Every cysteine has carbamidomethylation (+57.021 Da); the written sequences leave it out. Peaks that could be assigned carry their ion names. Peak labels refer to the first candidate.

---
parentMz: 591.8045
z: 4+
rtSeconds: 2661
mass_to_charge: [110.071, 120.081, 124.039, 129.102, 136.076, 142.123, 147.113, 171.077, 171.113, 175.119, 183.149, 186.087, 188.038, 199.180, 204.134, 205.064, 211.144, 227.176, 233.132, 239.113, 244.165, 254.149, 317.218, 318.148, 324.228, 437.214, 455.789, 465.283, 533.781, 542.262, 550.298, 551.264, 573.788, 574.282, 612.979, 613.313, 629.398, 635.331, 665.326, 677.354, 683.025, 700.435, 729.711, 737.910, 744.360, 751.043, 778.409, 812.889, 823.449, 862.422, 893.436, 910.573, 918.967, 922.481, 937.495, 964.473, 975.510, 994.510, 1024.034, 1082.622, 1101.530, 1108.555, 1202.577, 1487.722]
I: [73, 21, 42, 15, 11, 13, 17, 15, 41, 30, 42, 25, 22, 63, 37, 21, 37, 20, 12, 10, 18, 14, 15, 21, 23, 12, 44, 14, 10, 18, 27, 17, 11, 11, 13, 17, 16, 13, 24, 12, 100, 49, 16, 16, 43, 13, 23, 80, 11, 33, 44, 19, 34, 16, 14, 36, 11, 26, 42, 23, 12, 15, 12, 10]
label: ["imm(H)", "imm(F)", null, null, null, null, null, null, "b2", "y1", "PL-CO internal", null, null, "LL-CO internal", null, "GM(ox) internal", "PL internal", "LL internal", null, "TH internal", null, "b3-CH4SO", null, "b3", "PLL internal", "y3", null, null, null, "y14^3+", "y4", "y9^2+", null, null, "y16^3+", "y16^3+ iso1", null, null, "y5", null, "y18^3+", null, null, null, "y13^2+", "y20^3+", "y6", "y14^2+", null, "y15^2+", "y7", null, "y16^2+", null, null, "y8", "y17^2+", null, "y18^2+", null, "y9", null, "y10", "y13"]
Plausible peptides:
1) IGM(ox)PLLVHGEVTHADIDIFDR (80%)
2) LGM(ox)PLLVHGEVTHADIDIFDR (20%)
Leucine and isoleucine cannot be told apart here.
Precursor neutral mass: 2363.189 Da

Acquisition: The enzyme used for digestion was trypsin. MS instrument: Orbitrap Exploris 480 | fragmentation: HCD.